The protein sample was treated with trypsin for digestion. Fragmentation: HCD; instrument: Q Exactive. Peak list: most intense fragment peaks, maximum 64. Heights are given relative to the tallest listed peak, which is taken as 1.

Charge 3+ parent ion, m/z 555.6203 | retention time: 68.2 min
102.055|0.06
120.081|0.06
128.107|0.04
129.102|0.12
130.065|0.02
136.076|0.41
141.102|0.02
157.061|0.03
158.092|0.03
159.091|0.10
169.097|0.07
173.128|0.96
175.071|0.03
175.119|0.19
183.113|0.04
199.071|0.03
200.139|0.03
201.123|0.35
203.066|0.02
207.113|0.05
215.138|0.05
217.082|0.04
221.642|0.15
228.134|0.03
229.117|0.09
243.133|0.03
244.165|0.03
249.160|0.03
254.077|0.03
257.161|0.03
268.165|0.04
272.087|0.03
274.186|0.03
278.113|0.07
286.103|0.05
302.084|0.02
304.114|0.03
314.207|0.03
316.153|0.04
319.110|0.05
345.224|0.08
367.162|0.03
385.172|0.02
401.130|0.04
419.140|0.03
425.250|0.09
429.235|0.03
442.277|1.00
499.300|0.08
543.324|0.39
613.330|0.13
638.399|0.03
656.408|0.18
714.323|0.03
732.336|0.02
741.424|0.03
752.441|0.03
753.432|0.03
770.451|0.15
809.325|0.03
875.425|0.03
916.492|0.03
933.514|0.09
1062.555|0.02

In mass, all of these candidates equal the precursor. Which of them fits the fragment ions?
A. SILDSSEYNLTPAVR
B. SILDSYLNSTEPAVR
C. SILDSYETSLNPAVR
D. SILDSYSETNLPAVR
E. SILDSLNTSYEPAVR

A (SILDSSEYNLTPAVR). Matched ions (b and y): 14 for A, 8 for B, 8 for C, 9 for D and 8 for E.

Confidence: near certain
Peak assignments: 102.06 Imm-E, 136.08 Imm-Y, 141.10 int. PA-CO, 157.06 int. SS-H2O, 158.09 y1-NH3, 169.10 int. PA, 173.13 a2, 175.07 int. SS, 175.12 y1, 183.11 b2-H2O, 199.07 int. SE-H2O, 200.14 int. NL-CO, 201.12 b2, 203.07 int. DS, 215.14 int. LT, 217.08 int. SE, 221.64 y4++, 228.13 int. NL, 229.12 int. LD, 257.16 y2-NH3, 268.17 int. PAV, 274.19 y2, 278.11 int. YN, 286.10 int. SSE-H2O, 304.11 int. SSE, 314.21 b3, 345.22 y3, 419.14 int. DSSE, 425.25 y4-NH3, 429.24 b4, 442.28 y4, 543.32 y5, 638.40 y6-H2O, 656.41 y6, 714.32 b7-H2O, 732.34 b7, 752.44 y7-H2O, 770.45 y7, 916.49 y8-NH3, 933.51 y8, 1062.56 y9